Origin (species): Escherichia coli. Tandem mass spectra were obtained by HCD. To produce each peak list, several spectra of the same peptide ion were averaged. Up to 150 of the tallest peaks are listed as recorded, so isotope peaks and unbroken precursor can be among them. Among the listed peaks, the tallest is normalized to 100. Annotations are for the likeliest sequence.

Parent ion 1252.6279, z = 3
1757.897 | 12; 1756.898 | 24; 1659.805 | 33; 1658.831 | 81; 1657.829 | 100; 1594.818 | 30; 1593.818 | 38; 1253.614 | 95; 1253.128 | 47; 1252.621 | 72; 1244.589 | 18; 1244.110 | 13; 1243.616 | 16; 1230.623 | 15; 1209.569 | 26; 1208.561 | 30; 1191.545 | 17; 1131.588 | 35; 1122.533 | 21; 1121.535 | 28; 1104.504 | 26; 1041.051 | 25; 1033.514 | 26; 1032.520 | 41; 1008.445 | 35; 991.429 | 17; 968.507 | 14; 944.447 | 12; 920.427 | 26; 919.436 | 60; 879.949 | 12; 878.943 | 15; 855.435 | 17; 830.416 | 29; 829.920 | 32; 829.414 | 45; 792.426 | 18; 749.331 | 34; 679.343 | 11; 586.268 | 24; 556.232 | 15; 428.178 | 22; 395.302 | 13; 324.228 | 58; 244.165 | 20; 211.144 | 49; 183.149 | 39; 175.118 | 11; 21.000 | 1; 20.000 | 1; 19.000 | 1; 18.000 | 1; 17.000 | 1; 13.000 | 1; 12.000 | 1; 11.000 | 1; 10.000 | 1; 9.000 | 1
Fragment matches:
y1 175.12
y4 586.27
y5 749.33
y7 919.44
y8 1032.52
y9 1131.59
y14 1657.83
y14^2 829.41
y15 1756.90
y15^2 878.94
b9 1008.45
b10 1121.54
b11 1208.56
y7-CH4SO 855.44
y14-CH4SO 1593.82
b9-CH4SO 944.45
b9-NH3 991.43
b10-NH3 1104.50
b11-NH3 1191.55
prec^3 1252.62
internal-PI-CO 183.15
internal-PI 211.14
internal-PII 324.23
internal-PSQD 428.18
y14^2 isotope 829.92
y14^2 2nd isotope 830.42
y7 isotope 920.43
y8 isotope 1033.51
b10 isotope 1122.53
b11 isotope 1209.57
y14-CH4SO isotope 1594.82
y14 isotope 1658.83
y15 isotope 1757.90
Shortlist:
1) ALM(ox)M(ox)STNNILSPANGEPIIVPSQDVVLGLYYM(ox)TR [highly likely]
PTMs: oxidation on M3, oxidation on M4 and oxidation on M32 | Elemental formula: C164H267N41O53S3 | Explained intensity: 75% | Cleavages seen: 11 of 33 | Order not fixed by the main ion series: A1-I9, P12-I19, P21-V25, G28-L29, Y31-T33